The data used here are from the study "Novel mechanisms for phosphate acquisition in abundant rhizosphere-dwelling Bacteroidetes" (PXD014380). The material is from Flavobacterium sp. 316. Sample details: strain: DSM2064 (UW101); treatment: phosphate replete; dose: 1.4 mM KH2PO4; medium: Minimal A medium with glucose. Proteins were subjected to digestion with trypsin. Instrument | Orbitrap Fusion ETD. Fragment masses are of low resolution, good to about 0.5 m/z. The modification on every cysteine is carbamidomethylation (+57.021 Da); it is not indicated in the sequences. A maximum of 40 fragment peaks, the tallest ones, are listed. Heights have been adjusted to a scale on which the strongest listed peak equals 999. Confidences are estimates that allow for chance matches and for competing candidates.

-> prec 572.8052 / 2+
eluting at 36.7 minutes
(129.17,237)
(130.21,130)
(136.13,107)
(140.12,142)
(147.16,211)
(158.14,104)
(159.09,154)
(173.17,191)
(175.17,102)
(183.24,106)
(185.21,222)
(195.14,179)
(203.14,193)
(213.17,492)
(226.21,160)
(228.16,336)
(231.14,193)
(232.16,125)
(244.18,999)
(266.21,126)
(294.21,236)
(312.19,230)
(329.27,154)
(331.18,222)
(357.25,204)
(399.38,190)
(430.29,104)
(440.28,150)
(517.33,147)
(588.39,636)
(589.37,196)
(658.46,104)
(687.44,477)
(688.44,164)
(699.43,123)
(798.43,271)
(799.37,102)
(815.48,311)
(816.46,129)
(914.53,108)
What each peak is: 129.17 [y1-H2O]; 147.16 [y1]; 203.14 [a2]; 213.17 [b2-H2O]; 226.21 [y2-H2O]; 231.14 [b2]; 244.18 [y2]; 312.19 [b3-H2O]; 357.25 [y3]; 430.29 [a4]; 440.28 [b4-H2O]; 517.33 [y4]; 588.39 [y5]; 589.37 [y5 isotope]; 687.44 [y6]; 688.44 [y6 isotope]; 798.43 [y7-NH3]; 799.37 [y7-NH3 isotope]; 815.48 [y7]; 816.46 [y7 isotope]; 914.53 [y8]
Candidates, best first:
  ETVQVACLPK, probability 0.99
Modified residues: only the fixed ones | Formula: C49H85N13O16S | Theoretical neutral mass: 1143.5958 Da | Precursor mass error: +0.0 ppm | Bonds covered: 8 of 9 | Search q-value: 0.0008